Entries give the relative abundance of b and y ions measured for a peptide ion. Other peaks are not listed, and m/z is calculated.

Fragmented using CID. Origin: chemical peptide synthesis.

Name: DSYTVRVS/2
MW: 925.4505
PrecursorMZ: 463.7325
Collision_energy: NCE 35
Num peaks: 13
203.066 18 b2
205.118 13 y2
361.219 50 y3
362.703 39 y6 2+
366.130 16 b3
406.219 8 y7 2+
411.211 25 b7 2+
460.288 5 y4
561.336 100 y5
566.246 8 b5
722.347 27 b6
724.399 50 y6
821.415 21 b7

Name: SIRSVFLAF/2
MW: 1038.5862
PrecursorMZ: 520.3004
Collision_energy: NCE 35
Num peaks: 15
166.086 16 y1
237.123 16 y2
350.207 4 y3
357.224 3 b3
402.242 7 b7 2+
420.242 1 y7 2+
437.761 100 b8 2+
476.784 3 y8 2+
497.276 13 y4
543.325 8 b5
683.376 1 y6
690.393 10 b6
803.477 41 b7
839.477 3 y7
874.515 57 b8

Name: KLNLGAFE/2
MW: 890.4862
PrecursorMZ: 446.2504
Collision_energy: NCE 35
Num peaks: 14
148.060 28 y1
235.160 1 b4 2+
242.186 6 b2
295.129 88 y2
356.229 15 b3
366.166 4 y3
372.724 8 b7 2+
423.187 28 y4
469.313 29 b4
526.335 6 b5
536.271 20 y5
597.372 100 b6
650.314 11 y6
744.440 92 b7

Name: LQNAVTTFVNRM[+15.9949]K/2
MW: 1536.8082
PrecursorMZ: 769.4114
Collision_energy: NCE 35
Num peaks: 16
242.150 10 b2
356.193 5 b3
427.230 15 b4
526.298 10 b5
564.292 20 y4
648.840 35 y11 2+
663.361 20 y5
712.869 10 y12 2+
728.394 35 b7
810.429 25 y6
911.477 35 y7
1012.524 100 y8
1111.593 35 y9
1182.630 10 y10
1244.675 10 b11
1296.673 25 y11

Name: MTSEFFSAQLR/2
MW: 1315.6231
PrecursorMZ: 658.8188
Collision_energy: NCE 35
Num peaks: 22
233.095 9 b2
288.203 12 y2
320.127 1 b3
416.262 22 y3
434.737 3 y7 2+
449.170 12 b4
487.299 30 y4
499.259 1 y8 2+
542.775 12 y9 2+
574.331 71 y5
593.299 8 y10 2+
596.238 21 b5
721.399 100 y6
743.307 16 b6
830.339 7 b7
868.468 65 y7
901.376 7 b8
997.510 14 y8
1029.435 9 b9
1084.542 52 y9
1142.519 9 b10
1185.590 7 y10

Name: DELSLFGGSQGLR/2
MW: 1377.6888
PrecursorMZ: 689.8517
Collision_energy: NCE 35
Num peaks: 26
245.077 10 b2
288.203 8 y2
345.224 13 y3
358.161 15 b3
411.217 2 y8 2+
445.193 13 b4
467.759 3 y9 2+
473.283 11 y4
511.275 3 y10 2+
558.277 23 b5
560.315 21 y5
567.817 18 y11 2+
617.337 34 y6
632.338 11 y12 2+
674.358 100 y7
705.345 23 b6
762.367 15 b7
819.388 11 b8
821.426 100 y8
906.420 8 b9
934.510 21 y9
1021.543 23 y10
1034.479 8 b10
1091.500 7 b11
1134.627 10 y11
1204.584 16 b12

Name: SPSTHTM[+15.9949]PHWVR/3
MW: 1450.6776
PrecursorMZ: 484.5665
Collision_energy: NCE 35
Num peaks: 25
175.119 5 y1
185.092 19 b2
272.124 8 b3
274.187 5 y2
299.166 5 y4 2+
347.693 16 y5 2+
373.172 3 b4
379.661 8 b7 2+
421.211 8 y6 2+
428.187 5 b8 2+
460.267 27 y3
471.734 32 y7 2+
496.716 5 b9 2+
510.231 5 b5
540.264 68 y8 2+
589.756 5 b10 2+
590.788 78 y9 2+
597.326 11 y4
611.278 5 b6
634.304 100 y10 2+
639.290 11 b11 2+
682.830 11 y11 2+
694.378 27 y5
758.314 8 b7
942.461 5 y7

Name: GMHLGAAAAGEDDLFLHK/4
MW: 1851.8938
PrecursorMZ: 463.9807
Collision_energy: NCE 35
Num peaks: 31
142.589 2 y2 2+
284.172 3 y2
319.658 17 b7 2+
329.208 4 y5 2+
355.176 32 b8 2+
358.514 2 y9 3+
382.193 41 y10 3+
386.721 2 y6 2+
390.695 42 b9 2+
397.256 2 y3
405.872 57 y11 3+
419.205 3 b10 2+
429.551 24 y12 3+
439.212 3 b4
444.235 3 y7 2+
453.230 1 y13 3+
496.234 1 b5
508.756 8 y8 2+
509.932 3 y15 3+
537.267 100 y9 2+
544.324 2 y4
555.618 4 y16 3+
567.271 12 b6
569.603 1 b17 3+
572.785 75 y10 2+
598.754 4 b13 2+
608.304 68 y11 2+
638.308 27 b7
643.822 8 y12 2+
709.345 20 b8
780.382 1 b9

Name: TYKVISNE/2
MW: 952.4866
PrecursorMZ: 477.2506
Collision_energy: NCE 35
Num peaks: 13
148.060 9 y1
262.103 14 y2
265.118 34 b2
349.135 69 y3
393.213 20 b3
403.724 40 b7 2+
462.219 11 y4
492.282 14 b4
561.288 17 y5
605.366 89 b5
689.383 100 y6
692.398 23 b6
806.441 23 b7

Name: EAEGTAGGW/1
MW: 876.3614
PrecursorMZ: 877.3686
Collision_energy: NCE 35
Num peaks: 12
262.119 3 y2
319.140 5 y3
387.151 3 b4
390.177 38 y4
488.199 12 b5
491.225 17 y5
548.246 62 y6
559.236 41 b6
616.257 34 b7
673.279 66 b8
677.289 100 y7
748.326 3 y8

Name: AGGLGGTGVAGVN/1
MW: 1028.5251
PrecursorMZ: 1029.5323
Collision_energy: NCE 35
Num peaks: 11
514.262 1 b7
516.278 3 y6
617.325 4 y7
670.352 10 b9
674.347 4 y8
731.368 12 y9
741.389 21 b10
798.410 12 b11
844.452 4 y10
897.479 100 b12
901.474 9 y11

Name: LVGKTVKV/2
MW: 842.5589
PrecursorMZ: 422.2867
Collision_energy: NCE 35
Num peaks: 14
213.160 30 b2
246.181 5 y2
316.211 8 y6 2+
345.250 2 y3
363.747 15 b7 2+
365.745 15 y7 2+
398.276 2 b4
446.297 6 y4
499.324 1 b5
574.392 2 y5
598.392 8 b6
631.414 100 y6
726.487 6 b7
730.482 6 y7